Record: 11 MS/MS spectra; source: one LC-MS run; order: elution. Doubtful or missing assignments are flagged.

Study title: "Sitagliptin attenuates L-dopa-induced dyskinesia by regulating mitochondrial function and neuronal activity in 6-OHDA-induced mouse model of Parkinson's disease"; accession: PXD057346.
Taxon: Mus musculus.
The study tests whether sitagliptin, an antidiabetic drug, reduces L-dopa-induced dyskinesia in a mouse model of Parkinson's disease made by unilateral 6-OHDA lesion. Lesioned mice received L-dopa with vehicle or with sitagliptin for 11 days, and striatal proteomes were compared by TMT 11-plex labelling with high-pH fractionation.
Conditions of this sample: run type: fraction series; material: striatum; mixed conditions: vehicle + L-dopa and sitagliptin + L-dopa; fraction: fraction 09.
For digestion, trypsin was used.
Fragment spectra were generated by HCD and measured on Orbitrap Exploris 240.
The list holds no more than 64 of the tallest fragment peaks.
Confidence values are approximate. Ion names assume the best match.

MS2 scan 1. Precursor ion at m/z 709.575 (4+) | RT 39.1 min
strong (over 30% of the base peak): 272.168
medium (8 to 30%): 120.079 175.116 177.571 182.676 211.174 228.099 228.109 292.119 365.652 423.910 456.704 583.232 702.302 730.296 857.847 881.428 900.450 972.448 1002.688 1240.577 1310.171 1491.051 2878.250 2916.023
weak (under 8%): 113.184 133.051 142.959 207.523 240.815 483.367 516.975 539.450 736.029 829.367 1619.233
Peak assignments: 272.168 y2 | 175.116 y1 | 583.232 b4 | 365.652 b5^2+ | 456.704 b7-H2O^2+ | 292.119 b4^2+ | 120.079 immonium F | 702.302 a5 | 730.296 b5 | 829.367 b6
Possible sequences:
  RC[Carbamidomethyl]HEFVTFSC[Carbamidomethyl]PGADK[TMT6plex]GPASDDPR - tentative

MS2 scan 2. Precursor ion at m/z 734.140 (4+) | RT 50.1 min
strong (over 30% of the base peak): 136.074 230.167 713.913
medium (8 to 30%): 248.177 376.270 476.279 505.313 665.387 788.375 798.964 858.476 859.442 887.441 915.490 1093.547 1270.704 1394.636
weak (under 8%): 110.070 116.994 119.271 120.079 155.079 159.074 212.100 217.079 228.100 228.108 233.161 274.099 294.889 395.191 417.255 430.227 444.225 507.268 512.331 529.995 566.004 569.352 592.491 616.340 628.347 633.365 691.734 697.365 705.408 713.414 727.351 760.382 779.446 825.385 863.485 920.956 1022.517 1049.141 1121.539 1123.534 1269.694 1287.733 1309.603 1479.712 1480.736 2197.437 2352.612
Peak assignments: 713.913 y10^2+ | 230.167 whole tag | 136.074 immonium Y | 887.441 b7 | 476.279 y10^3+ | 915.490 y7 | 665.387 y9^2+ | 376.270 y1 | 1394.636 b12 | 798.964 y12^2+ | 858.476 y6 | 1093.547 a9 | 788.375 b6 | 505.313 y2 | 628.347 b5 | 1121.539 b9 | 512.331 internal PGK[TMT6plex] | 274.099 internal SEG | 120.079 immonium F | 760.382 a6 | 155.079 internal PG | 444.225 b7^2+ | 705.408 y10-NH3^2+ | 212.100 internal PN | 863.485 y13^2+ | 616.340 y3-NH3 | 569.352 internal PGK[TMT6plex]G | 417.255 b3 | 217.079 internal SE | 233.161 a2 | 633.365 y3 | 159.074 internal AS
Possible sequences:
  FLRPNC[Carbamidomethyl]VYASEGLPGK[TMT6plex]GPGAQEK[TMT6plex] - confident

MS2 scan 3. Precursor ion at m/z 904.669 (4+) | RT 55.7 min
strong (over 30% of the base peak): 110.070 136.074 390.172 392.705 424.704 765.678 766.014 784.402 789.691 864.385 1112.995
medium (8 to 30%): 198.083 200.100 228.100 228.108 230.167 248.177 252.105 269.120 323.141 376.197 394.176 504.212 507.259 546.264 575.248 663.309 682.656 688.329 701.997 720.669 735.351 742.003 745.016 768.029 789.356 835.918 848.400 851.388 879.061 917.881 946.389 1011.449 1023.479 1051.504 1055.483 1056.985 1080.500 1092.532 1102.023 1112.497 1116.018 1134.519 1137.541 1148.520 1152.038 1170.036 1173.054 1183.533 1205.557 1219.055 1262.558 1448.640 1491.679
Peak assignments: 766.014 b21^3+ isotope | 110.070 immonium H | 424.704 b5^2+ | 136.074 immonium Y | 765.678 b21^3+ | 390.172 y3 | 784.402 b5-CH4SO | 1112.995 b20^2+ isotope | 789.691 b22^3+ isotope | 742.003 b20^3+ | 848.400 b5 | 230.167 whole tag | 323.141 internal ANH | 688.329 y6 | 789.356 b22^3+ | 575.248 y5 | 1219.055 b23^2+ | 1183.533 b22^2+ | 1051.504 y9 | 504.212 y4 | 851.388 y7 | 1112.497 b20^2+ | 1055.483 b18^2+ | 394.176 internal ANHA | 200.100 internal GAA
Possible sequences:
  [TMT6plex]-RAEM[Oxidation]N[Deamidated]GLAAQGRYEGSGDGGAAAQSLYIANHAY - fairly confident

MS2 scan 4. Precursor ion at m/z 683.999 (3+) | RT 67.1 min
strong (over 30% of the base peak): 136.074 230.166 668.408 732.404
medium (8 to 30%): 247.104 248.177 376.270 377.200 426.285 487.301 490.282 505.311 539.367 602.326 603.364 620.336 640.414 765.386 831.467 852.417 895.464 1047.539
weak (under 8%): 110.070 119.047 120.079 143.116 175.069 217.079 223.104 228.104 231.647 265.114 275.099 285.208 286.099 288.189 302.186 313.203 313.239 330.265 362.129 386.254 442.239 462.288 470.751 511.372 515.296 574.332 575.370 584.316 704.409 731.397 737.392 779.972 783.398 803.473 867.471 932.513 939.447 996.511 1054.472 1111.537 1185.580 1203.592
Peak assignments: 136.074 immonium Y | 732.404 b4 | 230.166 whole tag | 668.408 b4-CH4SO | 602.326 y3 | 603.364 b3 | 487.301 y2-H2O | 490.282 b2 | 539.367 b3-CH4SO | 895.464 b5 | 765.386 y4 | 831.467 b5-CH4SO | 377.200 b1 | 1047.539 b7-CH4SO | 376.270 y1 | 852.417 y5 | 505.311 y2 | 426.285 b2-CH4SO | 247.104 internal YT-H2O | 217.079 internal TD | 939.447 y6 | 265.114 internal YT | 704.409 a4 | 1054.472 y7 | 867.471 a5 | 932.513 b6-CH4SO | 575.370 a3 | 584.316 y3-H2O | 1111.537 b7 | 175.069 internal SS | 462.288 a2 | 996.511 b6
Possible sequences:
  [TMT6plex]-M[Oxidation]LLEYTDSSYD[Dehydrated]EK[TMT6plex] - leaning
  [TMT6plex]-M[Oxidation]LLEYTDSS[Dehydrated]YDEK[TMT6plex] - doubtful
  [TMT6plex]-M[Oxidation]LLEYTDSSYDE[Dehydrated]K[TMT6plex] - doubtful
The doubt is over which residue is modified.

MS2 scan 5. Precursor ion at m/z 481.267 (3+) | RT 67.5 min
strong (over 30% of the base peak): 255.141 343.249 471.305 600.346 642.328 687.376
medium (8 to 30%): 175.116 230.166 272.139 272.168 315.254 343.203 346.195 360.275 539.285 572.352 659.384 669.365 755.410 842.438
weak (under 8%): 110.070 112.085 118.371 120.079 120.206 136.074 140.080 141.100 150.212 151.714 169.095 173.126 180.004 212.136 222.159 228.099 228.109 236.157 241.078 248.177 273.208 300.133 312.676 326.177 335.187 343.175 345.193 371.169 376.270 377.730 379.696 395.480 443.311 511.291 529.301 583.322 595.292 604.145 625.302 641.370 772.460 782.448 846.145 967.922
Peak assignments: 642.328 y6 | 600.346 b3 | 471.305 b2 | 687.376 b4 | 343.249 b1 | 255.141 y2-NH3 | 669.365 b4-H2O | 230.166 whole tag | 755.410 y7 | 572.352 a3 | 659.384 a4 | 175.116 y1 | 343.203 y3 | 315.254 a1 | 272.168 y2 | 842.438 y8 | 326.177 y3-NH3 | 443.311 a2 | 141.100 internal S[Dehydrated]V-CO | 511.291 y5 | 169.095 internal S[Dehydrated]V | 300.133 internal MS[Dehydrated]V | 782.448 b5-H2O | 112.085 immonium R-NH3 | 371.169 internal MS[Dehydrated]VA | 625.302 y6-NH3 | 583.322 b3-NH3
Possible sequences:
  [TMT6plex]-LQESLMS[Dehydrated]VAPR - fairly confident

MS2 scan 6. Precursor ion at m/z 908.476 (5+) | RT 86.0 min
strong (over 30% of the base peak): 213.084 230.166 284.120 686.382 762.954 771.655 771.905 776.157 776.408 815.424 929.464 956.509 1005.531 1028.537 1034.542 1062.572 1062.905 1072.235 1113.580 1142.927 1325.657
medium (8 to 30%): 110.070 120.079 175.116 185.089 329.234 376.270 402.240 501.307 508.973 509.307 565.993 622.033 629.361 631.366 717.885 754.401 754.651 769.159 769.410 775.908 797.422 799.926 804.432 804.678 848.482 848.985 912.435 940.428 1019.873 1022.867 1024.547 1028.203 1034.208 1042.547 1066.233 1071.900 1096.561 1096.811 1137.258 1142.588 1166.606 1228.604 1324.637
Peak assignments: 929.464 y8 | 686.382 y6 | 1142.927 b27^3+ isotope | 1072.235 b25^3+ isotope | 815.424 y7 | 762.954 b10^2+ | 284.120 internal PDA | 1325.657 y12 | 230.166 whole tag | 1113.580 y10 | 1142.588 b27^3+ | 1042.547 y9 | 175.116 y1 | 509.307 b10^3+ isotope | 508.973 b10^3+ | 1096.561 y10-NH3 | 1034.208 b24^3+ | 848.985 b12^2+ isotope | 1071.900 b25^3+ | 565.993 b12^3+ | 631.366 b14^3+ | 501.307 y4 | 1228.604 y11 | 120.079 immonium F | 402.240 y3 | 912.435 y8-NH3 | 848.482 b12^2+ | 329.234 b1 | 629.361 y5
Possible sequences:
  [TMT6plex]-VVLNSRPGK[TMT6plex]N[Deamidated]GNPVAENFRVEEFSLPDALNEGQVQVR - fairly confident
  [TMT6plex]-VVLN[Deamidated]SRPGK[TMT6plex]NGNPVAENFRVEEFSLPDALNEGQVQVR - doubtful
The doubt is over which residue is modified.

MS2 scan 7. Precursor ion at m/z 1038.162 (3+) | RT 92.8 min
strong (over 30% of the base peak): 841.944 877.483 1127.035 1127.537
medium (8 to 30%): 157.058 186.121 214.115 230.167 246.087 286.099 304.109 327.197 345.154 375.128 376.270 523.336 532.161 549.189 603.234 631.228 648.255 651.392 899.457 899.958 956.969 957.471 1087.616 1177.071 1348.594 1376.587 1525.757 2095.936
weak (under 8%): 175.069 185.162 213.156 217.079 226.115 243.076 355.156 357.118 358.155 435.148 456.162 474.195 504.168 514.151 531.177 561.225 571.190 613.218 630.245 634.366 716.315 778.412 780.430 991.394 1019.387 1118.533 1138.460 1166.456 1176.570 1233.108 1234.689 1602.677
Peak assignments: 1127.537 y16^2+ isotope | 877.483 y5 | 1127.035 y16^2+ | 841.944 y11^2+ | 230.167 whole tag | 376.270 y1 | 1087.616 y7 | 286.099 b3-H2O | 651.392 y3 | 648.255 b6 | 304.109 b3 | 523.336 y2 | 246.087 internal MN | 899.958 y12^2+ isotope | 957.471 y13^2+ isotope | 1177.071 y17^2+ isotope | 345.154 internal MNV | 157.058 b2-H2O | 214.115 internal NV | 899.457 y12^2+ | 956.969 y13^2+ | 532.161 b5-NH3 | 631.228 b6-NH3 | 186.121 internal NV-CO | 327.197 internal NVL | 549.189 b5 | 375.128 internal EMN | 630.245 b6-H2O | 1176.570 y17^2+ | 357.118 internal EMN-H2O | 1118.533 y16-NH3^2+ | 571.190 internal PQDDD | 213.156 internal VL | 1233.108 y18^2+ | 175.069 b2 | 355.156 internal PEQ | 780.430 y4 | 435.148 b4 | 634.366 y3-NH3 | 217.079 internal SE | 1234.689 y8 | 531.177 b5-H2O | 474.195 internal EMNV | 226.115 internal PQ | 456.162 internal PQDD | 185.162 internal VL-CO
Possible sequences:
  SSEMNVLVPQDDDYREFPIPEQFK[TMT6plex] - confident

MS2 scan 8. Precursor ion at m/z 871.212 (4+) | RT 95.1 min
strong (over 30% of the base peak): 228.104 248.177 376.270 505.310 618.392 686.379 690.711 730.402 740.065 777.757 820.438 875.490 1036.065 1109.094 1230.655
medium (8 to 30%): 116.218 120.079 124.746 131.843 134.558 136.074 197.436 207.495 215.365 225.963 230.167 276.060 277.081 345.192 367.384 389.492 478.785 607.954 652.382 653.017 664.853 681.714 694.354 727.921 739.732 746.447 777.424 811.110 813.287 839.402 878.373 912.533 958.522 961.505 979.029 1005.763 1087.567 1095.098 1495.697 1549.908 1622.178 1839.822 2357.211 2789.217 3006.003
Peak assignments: 618.392 y3 | 505.310 y2 | 820.438 b16^3+ | 376.270 y1 | 740.065 b14^3+ isotope | 690.711 b13^3+ | 875.490 y5 | 1109.094 b14^2+ | 686.379 b4 | 777.757 b15^3+ isotope | 230.167 whole tag | 345.192 b1 | 979.029 b12^2+ | 653.017 b12^3+ | 958.522 y6-CH4SO | 120.079 immonium F | 746.447 y4 | 739.732 b14^3+ | 1087.567 y7-CH4SO | 777.424 b15^3+
Possible sequences:
  [TMT6plex]-DLLDQEK[TMT6plex]EREELLFLEM[Oxidation]EQLEK[TMT6plex] isolated at M+1 - fairly confident

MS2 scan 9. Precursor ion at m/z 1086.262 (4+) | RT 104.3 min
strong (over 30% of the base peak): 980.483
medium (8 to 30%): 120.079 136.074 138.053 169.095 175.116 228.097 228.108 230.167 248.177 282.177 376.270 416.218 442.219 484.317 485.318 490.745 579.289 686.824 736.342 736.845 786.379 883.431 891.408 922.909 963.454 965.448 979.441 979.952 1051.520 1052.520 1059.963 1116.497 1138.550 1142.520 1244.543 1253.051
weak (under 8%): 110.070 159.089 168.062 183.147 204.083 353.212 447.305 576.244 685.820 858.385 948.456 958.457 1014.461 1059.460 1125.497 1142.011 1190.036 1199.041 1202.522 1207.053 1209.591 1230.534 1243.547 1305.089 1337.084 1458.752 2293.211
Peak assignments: 980.483 y9 | 136.074 immonium Y | 786.379 y7 | 922.909 b13^2+ | 736.845 b10^2+ isotope | 736.342 b10^2+ | 230.167 whole tag | 442.219 y8^2+ | 883.431 y8 | 579.289 b3 | 963.454 y9-NH3 | 1059.963 b15^2+ isotope | 490.745 y9^2+ | 1051.520 y10 | 1052.520 y10 isotope | 282.177 internal PAL | 979.441 b14^2+ | 169.095 internal PA | 416.218 y4 | 120.079 immonium F | 1138.550 y11 | 175.116 y1 | 1243.547 b19-H2O^2+ | 1209.591 y12 | 685.820 b9^2+ | 576.244 y5 | 858.385 b12^2+ | 353.212 internal PALA | 1059.460 b15^2+
Possible sequences:
  [TMT6plex]-SFDTRYNQETPM[Oxidation]EIC[Carbamidomethyl]LN[Deamidated]GTPALAYLASAPPPLC[Carbamidomethyl]PSGR isolated at M+1 - tentative

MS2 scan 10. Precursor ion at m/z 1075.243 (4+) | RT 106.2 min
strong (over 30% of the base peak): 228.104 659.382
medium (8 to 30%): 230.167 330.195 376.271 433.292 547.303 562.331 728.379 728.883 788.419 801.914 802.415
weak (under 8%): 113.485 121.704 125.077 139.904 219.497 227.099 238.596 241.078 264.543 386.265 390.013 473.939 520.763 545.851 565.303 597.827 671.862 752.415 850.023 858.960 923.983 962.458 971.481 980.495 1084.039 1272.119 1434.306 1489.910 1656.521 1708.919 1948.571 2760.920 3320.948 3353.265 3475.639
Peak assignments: 659.382 y4 | 433.292 y2 | 728.883 b11^2+ | 802.415 b12^2+ | 230.167 whole tag | 376.271 y1 | 562.331 y3 | 330.195 y4^2+ | 547.303 b8^2+ | 752.415 b5 | 980.495 b15^2+ | 858.960 b13^2+ | 386.265 b1 | 971.481 b15-H2O^2+ | 597.827 b9^2+ | 227.099 internal PE
Possible sequences:
  [TMT6plex]-RPPGDVLETFN[Deamidated]FLENADDSDEEENDM[Oxidation]IEGIPEGK[TMT6plex] isolated at M+1 - leaning

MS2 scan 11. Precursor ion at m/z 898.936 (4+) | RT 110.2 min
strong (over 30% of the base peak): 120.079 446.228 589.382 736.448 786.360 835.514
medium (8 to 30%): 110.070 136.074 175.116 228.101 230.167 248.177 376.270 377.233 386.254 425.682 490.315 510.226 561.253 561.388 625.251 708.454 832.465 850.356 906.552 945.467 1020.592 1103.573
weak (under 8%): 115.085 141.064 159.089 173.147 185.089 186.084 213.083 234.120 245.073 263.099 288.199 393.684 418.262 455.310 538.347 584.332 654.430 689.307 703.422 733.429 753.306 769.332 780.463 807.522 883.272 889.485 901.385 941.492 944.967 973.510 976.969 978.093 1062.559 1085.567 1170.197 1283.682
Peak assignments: 736.448 b4 | 589.382 b3 | 120.079 immonium F | 786.360 y7-CH4SO | 835.514 b5 | 446.228 y4-CH4SO | 850.356 y7 | 230.167 whole tag | 490.315 b2 | 561.253 y5-CH4SO | 906.552 b6 | 510.226 y4 | 625.251 y5 | 832.465 internal PK[TMT6plex]TFE | 377.233 b1 | 175.116 y1 | 945.467 y15-CH4SO^2+ isotope | 425.682 y7^2+ | 561.388 a3 | 708.454 a4 | 1020.592 b7 | 889.485 internal PK[TMT6plex]TFEG | 186.084 internal AN | 944.967 y15-CH4SO^2+ | 807.522 a5 | 245.073 internal DE | 393.684 y7-CH4SO^2+ | 976.969 y15^2+ | 753.306 y6 | 901.385 y8-CH4SO | 455.310 internal PK[TMT6plex] | 185.089 internal DP-CO | 703.422 internal PK[TMT6plex]TF | 689.307 y6-CH4SO | 263.099 internal FD | 213.083 internal DP
Possible sequences:
  [TMT6plex]-FLVFVANFDENDPK[TMT6plex]TFEGVDPQN[Deamidated]TSM[Oxidation]R - confident